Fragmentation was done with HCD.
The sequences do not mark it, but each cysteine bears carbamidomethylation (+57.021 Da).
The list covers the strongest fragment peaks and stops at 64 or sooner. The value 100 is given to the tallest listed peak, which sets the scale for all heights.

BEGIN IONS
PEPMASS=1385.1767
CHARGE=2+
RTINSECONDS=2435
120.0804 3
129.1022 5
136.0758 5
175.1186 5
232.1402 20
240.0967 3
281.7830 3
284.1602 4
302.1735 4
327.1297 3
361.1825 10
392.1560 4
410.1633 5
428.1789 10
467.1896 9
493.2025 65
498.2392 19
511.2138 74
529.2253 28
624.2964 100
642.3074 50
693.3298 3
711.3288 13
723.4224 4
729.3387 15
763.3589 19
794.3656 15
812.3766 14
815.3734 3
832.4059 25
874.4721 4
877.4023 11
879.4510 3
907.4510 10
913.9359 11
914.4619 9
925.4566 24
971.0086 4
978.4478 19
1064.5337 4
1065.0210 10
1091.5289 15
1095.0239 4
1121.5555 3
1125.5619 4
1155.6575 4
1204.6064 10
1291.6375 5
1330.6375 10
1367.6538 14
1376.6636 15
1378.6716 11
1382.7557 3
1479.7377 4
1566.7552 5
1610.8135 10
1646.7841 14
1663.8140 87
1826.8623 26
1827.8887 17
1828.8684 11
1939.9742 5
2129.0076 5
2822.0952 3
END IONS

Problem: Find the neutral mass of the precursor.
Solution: Evaluating 2 × (m/z − 1.00728) gives 2768.339 Da.

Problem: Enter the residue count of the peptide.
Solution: It has 25 residues.

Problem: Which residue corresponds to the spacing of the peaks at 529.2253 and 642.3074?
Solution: The separation is 113.0821, consistent with leucine or isoleucine (L/I) at residue mass 113.0841.

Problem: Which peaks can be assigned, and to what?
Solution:
y1: 175.12
y2: 232.14
y3: 361.18
y4: 498.24
y6: 763.36
y7: 877.40
y8: 978.45
y9: 1091.53
y10: 1204.61
y11: 1291.64
y12: 1378.67
y13: 1479.74
y14: 1566.76
y15: 1663.81
y15²⁺: 832.41
y16: 1826.86
y16²⁺: 913.94
y17: 1939.97
y19²⁺: 1064.53
b2: 240.10
b3: 327.13
b4: 428.18
b5: 529.23
b6: 642.31
b7: 729.34
y15-NH3: 1646.78
b4-H2O: 410.16
b5-H2O: 511.21
b6-H2O: 624.30
b7-H2O: 711.33
b8-H2O: 812.38
b9-H2O: 925.46
parent-NH3²⁺: 1376.66
imm(Y): 136.08

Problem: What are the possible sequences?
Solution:
1) [Gln->pyro-Glu]-QQSTTLSTLYPSTSSLLTNHQHEGR	0.99

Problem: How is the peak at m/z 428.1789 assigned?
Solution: At m/z 428.1789 the ion is b4, which denotes the first 4 residues (QQST), charge 1+.

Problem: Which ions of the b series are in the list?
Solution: b2, b3, b4, b5, b6 and b7.

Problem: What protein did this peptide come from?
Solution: Signal transducing adapter molecule 1 (STAM, Q92783), residues 189 to 213.